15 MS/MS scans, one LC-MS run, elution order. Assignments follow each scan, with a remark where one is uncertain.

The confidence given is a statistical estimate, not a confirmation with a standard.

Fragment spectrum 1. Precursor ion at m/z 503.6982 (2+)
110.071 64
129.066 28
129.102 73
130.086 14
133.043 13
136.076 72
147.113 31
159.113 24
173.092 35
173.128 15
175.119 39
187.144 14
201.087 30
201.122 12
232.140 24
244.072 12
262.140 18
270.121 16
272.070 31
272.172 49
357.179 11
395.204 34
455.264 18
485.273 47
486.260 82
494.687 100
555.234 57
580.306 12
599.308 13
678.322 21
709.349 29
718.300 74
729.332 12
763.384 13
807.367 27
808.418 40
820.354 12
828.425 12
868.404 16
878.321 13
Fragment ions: 175.119 (y1 +R), 232.140 (y2 +G), 395.204 (y3 +Y), 555.234 (y4 +C(cam)), 718.300 (y5 +Y), 878.321 (y6 +C(cam)), 272.070 (b2-NH3), 494.687 (precursor-H2O^2+), 133.043 (immonium C(cam)), 136.076 (immonium Y)
Call: QC(cam)YC(cam)YGR
Estimated confidence: confident
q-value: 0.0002; Species: Mus musculus; Neutral mass: 1005.382 Da

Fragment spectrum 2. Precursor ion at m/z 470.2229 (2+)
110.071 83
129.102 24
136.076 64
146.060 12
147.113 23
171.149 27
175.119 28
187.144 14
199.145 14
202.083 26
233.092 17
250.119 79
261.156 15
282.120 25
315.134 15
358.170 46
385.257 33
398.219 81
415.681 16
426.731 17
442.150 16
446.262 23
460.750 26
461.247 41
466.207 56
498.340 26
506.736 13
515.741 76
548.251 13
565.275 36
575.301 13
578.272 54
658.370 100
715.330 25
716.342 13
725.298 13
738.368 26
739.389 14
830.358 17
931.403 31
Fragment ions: 147.113 (y1 +K), 446.262 (y4 +N(deam)AL), 575.301 (y5 +E), 738.368 (y6 +Y), 202.083 (b2 +SN), 129.102 (y1-H2O), 136.076 (immonium Y)
Call: SNYEN(deam)ALK
Estimated confidence: likely
Neutral mass: 938.431 Da

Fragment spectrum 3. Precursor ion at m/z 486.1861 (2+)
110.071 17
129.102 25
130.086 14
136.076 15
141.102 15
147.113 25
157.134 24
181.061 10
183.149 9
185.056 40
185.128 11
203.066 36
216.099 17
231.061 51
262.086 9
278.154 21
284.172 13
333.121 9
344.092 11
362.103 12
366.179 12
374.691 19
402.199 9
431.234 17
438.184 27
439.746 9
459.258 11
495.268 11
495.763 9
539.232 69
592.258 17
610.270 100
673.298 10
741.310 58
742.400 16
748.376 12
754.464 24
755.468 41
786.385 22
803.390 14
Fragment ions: 147.113 (y1 +K), 278.154 (y2 +M), 438.184 (y3 +C(cam)), 539.232 (y4 +T), 610.270 (y5 +A), 741.310 (y6 +M), 231.061 (b2 +DD), 362.103 (b3 +M), 129.102 (y1-H2O), 130.086 (y1-NH3), 592.258 (y5-H2O), 344.092 (b3-H2O), 203.066 (a2), 262.086 (internal TC(cam)), 333.121 (internal ATC(cam))
Call: DDMATC(cam)MK
Estimated confidence: confident
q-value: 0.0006; Species: Mus musculus; Neutral mass: 970.358 Da

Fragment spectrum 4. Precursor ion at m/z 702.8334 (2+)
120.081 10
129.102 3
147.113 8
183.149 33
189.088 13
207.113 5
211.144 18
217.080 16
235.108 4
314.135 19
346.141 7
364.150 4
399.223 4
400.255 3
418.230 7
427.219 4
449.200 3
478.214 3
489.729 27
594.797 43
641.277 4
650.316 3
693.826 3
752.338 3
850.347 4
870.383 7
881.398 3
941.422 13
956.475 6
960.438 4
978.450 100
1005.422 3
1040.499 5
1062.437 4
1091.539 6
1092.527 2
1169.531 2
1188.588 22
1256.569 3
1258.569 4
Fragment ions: 147.113 (y1 +K), 400.255 (y4 +GPV), 881.398 (y8), 978.450 (y9 +P), 489.729 (y9^2+), 1091.539 (y10 +I), 1188.588 (y11 +P), 594.797 (y11^2+), 217.080 (b2 +SE), 314.135 (b3 +P), 427.219 (b4 +I), 1005.422 (b9), 1062.437 (b10 +G), 129.102 (y1-H2O), 960.438 (y9-H2O), 650.316 (y12-H2O^2+), 189.088 (a2), 399.223 (a4), 693.826 (precursor-H2O^2+), 183.149 (internal PI-CO), 211.144 (internal PI), 449.200 (internal IPE(na)S)
Call: SEPIPESNEGPVK plus a sodium ion in place of a proton (+21.982 Da), site not determined
Estimated confidence: probable
Species: Mus musculus; Neutral mass: 1403.652 Da

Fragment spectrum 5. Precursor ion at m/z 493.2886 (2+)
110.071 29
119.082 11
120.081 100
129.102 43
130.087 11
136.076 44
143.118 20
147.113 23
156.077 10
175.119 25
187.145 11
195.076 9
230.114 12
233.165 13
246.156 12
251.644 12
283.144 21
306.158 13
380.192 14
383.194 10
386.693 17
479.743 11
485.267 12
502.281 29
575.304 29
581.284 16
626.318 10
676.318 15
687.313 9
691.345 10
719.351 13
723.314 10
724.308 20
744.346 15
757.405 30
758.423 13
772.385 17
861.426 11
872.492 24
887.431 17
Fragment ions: 147.113 (y1 +K), 872.492 (y9), 129.102 (y1-H2O), 130.087 (y1-NH3)
Call: IN(deam)NVAVAVGK
Estimated confidence: possible
Also possible: INN(deam)VAVAVGK, unlikely
Neutral mass: 984.563 Da

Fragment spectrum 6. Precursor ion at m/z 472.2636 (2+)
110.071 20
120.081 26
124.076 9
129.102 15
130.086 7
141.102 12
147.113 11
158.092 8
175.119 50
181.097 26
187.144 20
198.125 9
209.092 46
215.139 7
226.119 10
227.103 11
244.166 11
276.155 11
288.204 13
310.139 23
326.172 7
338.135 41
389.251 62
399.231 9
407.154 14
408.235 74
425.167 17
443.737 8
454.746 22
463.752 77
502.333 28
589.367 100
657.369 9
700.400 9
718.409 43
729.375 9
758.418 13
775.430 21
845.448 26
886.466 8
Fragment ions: 147.113 (y1 +K), 389.251 (y3 +KN), 502.333 (y4 +L), 589.367 (y5 +S), 718.409 (y6 +E), 226.119 (b2 +(+26)-AQ), 129.102 (y1-H2O), 130.086 (y1-NH3), 700.400 (y6-H2O), 209.092 (b2-NH3), 338.135 (b3-NH3), 425.167 (b4-NH3), 198.125 (a2), 463.752 (precursor-NH3^2+)
Call: (+26)-AQESLKNK
Estimated confidence: likely
Neutral mass: 942.513 Da

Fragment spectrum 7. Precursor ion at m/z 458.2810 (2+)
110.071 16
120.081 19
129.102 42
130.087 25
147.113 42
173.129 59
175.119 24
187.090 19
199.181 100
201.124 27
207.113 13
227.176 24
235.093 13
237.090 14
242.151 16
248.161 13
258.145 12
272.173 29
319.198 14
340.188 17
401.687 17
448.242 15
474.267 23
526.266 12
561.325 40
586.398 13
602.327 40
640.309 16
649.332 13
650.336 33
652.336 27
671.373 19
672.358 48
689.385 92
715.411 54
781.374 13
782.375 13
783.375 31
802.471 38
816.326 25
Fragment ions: 147.113 (y1 +K), 248.161 (y2 +T), 319.198 (y3 +A), 448.242 (y4 +E), 561.325 (y5 +L), 689.385 (y6 +Q), 802.471 (y7 +L), 227.176 (b2 +LL), 129.102 (y1-H2O), 130.087 (y1-NH3), 671.373 (y6-H2O), 672.358 (y6-NH3), 199.181 (a2), 242.151 (internal LQ)
Call: LLQLEATK
Estimated confidence: confident
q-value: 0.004; Species: Mus musculus; Neutral mass: 914.547 Da

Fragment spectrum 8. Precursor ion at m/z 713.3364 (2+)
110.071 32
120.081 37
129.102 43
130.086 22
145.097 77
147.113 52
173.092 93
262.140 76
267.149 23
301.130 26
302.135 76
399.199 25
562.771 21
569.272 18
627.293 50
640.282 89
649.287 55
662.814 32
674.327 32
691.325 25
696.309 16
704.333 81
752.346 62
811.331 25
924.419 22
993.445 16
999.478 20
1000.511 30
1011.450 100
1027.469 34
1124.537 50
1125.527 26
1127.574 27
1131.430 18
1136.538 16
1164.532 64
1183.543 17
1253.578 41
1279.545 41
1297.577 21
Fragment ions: 147.113 (y1 +K), 262.140 (y2 +D), 399.199 (y3 +H), 674.327 (y5 +QF), 811.331 (y6 +D(na)), 924.419 (y7 +L), 1011.450 (y8 +S), 1124.537 (y9 +L), 562.771 (y9^2+), 1253.578 (y10 +E), 627.293 (y10^2+), 662.814 (y11^2+ +A), 173.092 (b2 +TA), 302.135 (b3 +E), 752.346 (b7), 1027.469 (b9 +QF), 1164.532 (b10 +H), 640.282 (b11^2+ +D), 129.102 (y1-H2O), 130.086 (y1-NH3), 993.445 (y8-H2O), 145.097 (a2), 999.478 (a9), 1136.538 (a10), 704.333 (precursor-H2O^2+), 110.071 (immonium H), 120.081 (immonium F)
Call: TAELSLDQFHDK, carrying a sodium ion in place of a proton (+21.982 Da) at an undetermined site
Estimated confidence: probable
Species: Mus musculus; Neutral mass: 1424.658 Da

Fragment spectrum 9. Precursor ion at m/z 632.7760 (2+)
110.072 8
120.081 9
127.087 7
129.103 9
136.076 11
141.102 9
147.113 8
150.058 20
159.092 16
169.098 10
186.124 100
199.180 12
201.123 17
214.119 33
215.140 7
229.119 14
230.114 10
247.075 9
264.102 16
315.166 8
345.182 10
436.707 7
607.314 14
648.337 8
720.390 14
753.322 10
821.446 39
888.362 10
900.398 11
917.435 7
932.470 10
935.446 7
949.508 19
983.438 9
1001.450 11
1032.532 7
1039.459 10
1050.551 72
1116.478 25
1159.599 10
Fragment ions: 150.058 (y1 +M), 264.102 (y2 +N), 229.119 (b2 +LD), 900.398 (b7), 1001.450 (b8 +T), 247.075 (y2-NH3), 983.438 (b8-H2O), 201.123 (a2), 110.072 (immonium H), 120.081 (immonium F), 159.092 (immonium W)
Call: LDWSHNFTNM
Estimated confidence: confident
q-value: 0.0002; Neutral mass: 1263.537 Da

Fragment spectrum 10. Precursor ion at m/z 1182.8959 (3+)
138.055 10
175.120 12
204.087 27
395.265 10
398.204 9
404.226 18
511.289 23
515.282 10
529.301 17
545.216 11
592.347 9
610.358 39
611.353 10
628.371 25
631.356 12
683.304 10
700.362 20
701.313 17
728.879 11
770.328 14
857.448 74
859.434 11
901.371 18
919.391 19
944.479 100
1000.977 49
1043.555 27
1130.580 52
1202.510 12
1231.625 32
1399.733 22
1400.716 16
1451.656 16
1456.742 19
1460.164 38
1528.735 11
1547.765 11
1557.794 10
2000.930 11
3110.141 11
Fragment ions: 175.120 (y1 +R), 404.226 (y3 +TQ), 631.356 (y5 +NL), 857.448 (y7 +PE), 944.479 (y8 +S), 1043.555 (y9 +V), 1130.580 (y10 +S), 1231.625 (y11 +T), 1399.733 (y13 +PA), 700.362 (y13^2+), 1456.742 (y14 +G), 728.879 (y14^2+), 1557.794 (y15 +T), 2000.930 (y19), 1000.977 (y19^2+), 1460.164 (y29^2+), 529.301 (b5), 628.371 (b6 +V), 1451.656 (y29-NH3^2+), 511.289 (b5-H2O), 610.358 (b6-H2O), 1528.735 (b16-H2O)
Call: VLSQTVPSSGTN(deam)GVSMPADC(cam)TGPATSVSPENLTQR
Estimated confidence: probable
Species: Mus musculus; Neutral mass: 3545.666 Da

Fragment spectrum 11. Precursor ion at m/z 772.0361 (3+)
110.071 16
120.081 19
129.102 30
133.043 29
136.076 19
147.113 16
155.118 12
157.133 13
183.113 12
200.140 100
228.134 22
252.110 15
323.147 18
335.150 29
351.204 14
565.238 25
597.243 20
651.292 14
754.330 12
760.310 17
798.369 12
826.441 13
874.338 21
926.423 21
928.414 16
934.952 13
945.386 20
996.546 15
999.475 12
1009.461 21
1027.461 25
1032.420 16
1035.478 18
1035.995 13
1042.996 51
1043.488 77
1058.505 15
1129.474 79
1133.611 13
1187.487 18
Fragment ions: 147.113 (y1 +K), 351.204 (y3 +GF), 826.441 (y7), 996.546 (y9 +GI), 1133.611 (y10 +H), 934.952 (y16^2+), 999.475 (y17^2+ +E), 1042.996 (y18^2+ +S), 228.134 (b2 +NI), 129.102 (y1-H2O), 926.423 (y16-NH3^2+), 200.140 (a2), 323.147 (internal QHG), 110.071 (immonium H), 120.081 (immonium F), 136.076 (immonium Y)
Call: NISENSQDYQHGIFQSIGFK with an M+2 precursor
Estimated confidence: probable
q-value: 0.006; Species: Mus musculus; Neutral mass: 2313.086 Da (M+2 peak)

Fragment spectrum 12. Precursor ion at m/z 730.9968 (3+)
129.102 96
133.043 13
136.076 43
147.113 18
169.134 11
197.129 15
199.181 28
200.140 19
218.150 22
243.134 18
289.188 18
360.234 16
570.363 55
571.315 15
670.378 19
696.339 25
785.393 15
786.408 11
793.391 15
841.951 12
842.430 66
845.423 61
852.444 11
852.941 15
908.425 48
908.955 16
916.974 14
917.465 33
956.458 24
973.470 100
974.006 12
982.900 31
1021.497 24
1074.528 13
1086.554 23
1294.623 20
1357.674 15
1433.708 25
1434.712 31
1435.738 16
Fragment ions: 147.113 (y1 +K), 218.150 (y2 +A), 982.900 (y16^2+), 129.102 (y1-H2O), 200.140 (y2-H2O), 199.181 (a2), 136.076 (immonium Y)
Call: LLTETEDWLYEEGEDQAK + a sodium ion in place of a proton (+21.982 Da) (site open)
Estimated confidence: unlikely
Neutral mass: 2189.969 Da

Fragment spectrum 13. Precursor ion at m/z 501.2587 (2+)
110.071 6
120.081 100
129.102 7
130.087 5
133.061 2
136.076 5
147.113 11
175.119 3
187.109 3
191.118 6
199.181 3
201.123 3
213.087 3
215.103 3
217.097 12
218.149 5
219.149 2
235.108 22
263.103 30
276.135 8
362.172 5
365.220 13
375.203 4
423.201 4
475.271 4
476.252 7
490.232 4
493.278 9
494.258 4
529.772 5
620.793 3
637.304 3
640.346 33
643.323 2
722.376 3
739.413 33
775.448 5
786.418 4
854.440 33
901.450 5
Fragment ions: 147.113 (y1 +K), 218.149 (y2 +A), 365.220 (y3 +F), 493.278 (y4 +Q), 640.346 (y5 +F), 739.413 (y6 +V), 854.440 (y7 +D), 263.103 (b2 +FD), 362.172 (b3 +V), 637.304 (b5 +FQ), 129.102 (y1-H2O), 130.087 (y1-NH3), 201.123 (y2-NH3), 476.252 (y4-NH3), 235.108 (a2), 187.109 (internal DV-CO), 215.103 (internal DV), 276.135 (internal FQ), 375.203 (internal VFQ), 423.201 (internal FQF), 490.232 (internal DVFQ), 120.081 (immonium F)
Call: FDVFQFAK
Estimated confidence: confident
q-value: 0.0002; Species: Mus musculus; Neutral mass: 1000.503 Da

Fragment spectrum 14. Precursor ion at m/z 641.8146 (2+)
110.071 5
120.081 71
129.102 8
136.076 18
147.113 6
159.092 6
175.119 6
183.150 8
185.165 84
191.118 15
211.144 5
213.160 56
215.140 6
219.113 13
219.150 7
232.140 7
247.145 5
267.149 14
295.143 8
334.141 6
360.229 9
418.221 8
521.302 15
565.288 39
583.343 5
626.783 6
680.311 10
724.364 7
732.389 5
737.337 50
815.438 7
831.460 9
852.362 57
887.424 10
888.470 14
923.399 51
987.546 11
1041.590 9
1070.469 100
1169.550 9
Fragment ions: 175.119 (y1 +R), 232.140 (y2 +G), 418.221 (y3 +W), 565.288 (y4 +F), 680.311 (y5 +N(deam)), 737.337 (y6 +G), 852.362 (y7 +D), 923.399 (y8 +A), 1070.469 (y9 +F), 1169.550 (y10 +V), 213.160 (b2 +IV), 360.229 (b3 +F), 185.165 (a2), 191.118 (internal FA-CO), 219.113 (internal FA), 219.150 (internal VF-CO), 247.145 (internal VF), 334.141 (internal FAD), 120.081 (immonium F), 159.092 (immonium W)
Call: IVFADGN(deam)FWGR
Estimated confidence: confident
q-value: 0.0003; Species: Mus musculus; Neutral mass: 1281.615 Da

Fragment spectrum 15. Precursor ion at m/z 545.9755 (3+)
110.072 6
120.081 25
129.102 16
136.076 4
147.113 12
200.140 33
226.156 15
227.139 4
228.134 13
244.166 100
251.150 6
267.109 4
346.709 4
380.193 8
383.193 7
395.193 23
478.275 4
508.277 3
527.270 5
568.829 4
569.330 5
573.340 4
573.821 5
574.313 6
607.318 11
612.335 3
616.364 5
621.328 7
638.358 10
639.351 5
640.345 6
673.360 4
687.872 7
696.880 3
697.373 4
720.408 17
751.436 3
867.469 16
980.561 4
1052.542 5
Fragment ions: 147.113 (y1 +K), 244.166 (y2 +P), 228.134 (b2 +NI), 478.275 (b4 +IH), 607.318 (b5 +E), 720.408 (b6 +L), 867.469 (b7 +F), 980.561 (b8 +L), 696.880 (b12^2+), 129.102 (y1-H2O), 226.156 (y2-H2O), 227.139 (y2-NH3), 638.358 (y6-H2O), 751.436 (y7-H2O), 639.351 (y11-H2O^2+), 573.821 (b10-H2O^2+), 574.313 (b10-NH3^2+), 687.872 (b12-H2O^2+), 200.140 (a2), 251.150 (internal IH), 267.109 (internal HE), 380.193 (internal IHE), 110.072 (immonium H), 120.081 (immonium F)
Call: NIIHELFLT(-h2o)TLDPK
Estimated confidence: unlikely
Also possible: NIIHELFLTT(-h2o)LDPK, unlikely; NIIHELFLTTLD(-h2o)PK, unlikely
Species: Mus musculus; Neutral mass: 1634.905 Da

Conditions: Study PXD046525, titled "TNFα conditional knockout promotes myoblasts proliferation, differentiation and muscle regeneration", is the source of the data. Taxonomy: Mus musculus. Enzyme used for proteolysis: trypsin. The instrument was Orbitrap Exploris 480, and the fragmentation method was HCD.